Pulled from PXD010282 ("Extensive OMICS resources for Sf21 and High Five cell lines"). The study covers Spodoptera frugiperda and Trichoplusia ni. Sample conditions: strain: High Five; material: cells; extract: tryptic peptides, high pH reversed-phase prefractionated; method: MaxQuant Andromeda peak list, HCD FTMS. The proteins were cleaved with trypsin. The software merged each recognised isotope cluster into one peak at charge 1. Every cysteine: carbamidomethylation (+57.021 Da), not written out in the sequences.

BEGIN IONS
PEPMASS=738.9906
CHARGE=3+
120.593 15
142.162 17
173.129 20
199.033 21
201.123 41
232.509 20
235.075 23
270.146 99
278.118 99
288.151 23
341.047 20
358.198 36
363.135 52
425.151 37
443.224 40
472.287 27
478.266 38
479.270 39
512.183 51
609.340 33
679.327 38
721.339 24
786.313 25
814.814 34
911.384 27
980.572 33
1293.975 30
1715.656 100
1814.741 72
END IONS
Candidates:
1) ISSLVSGGESEEEEDSHMHR | fairly confident, 90%
PTMs: none | Elemental formula: C88H139N27O38S | Calculated mass: 2213.9495 Da | Cleavages seen: 8 of 19 | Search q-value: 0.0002 | Neutral mass: 2213.950 Da
Peak identities:
| m/z | ion |
|---|---|
| 443.22 | y3 |
| 911.38 | y7 |
| 786.31 | y13 2+ |
| 814.81 | y14 2+ |
| 1715.66 | y15 |
| 1814.74 | y16 |
| 201.12 | b2 |
| 288.15 | b3 |
| 270.15 | b3-H2O |
| 173.13 | a2 |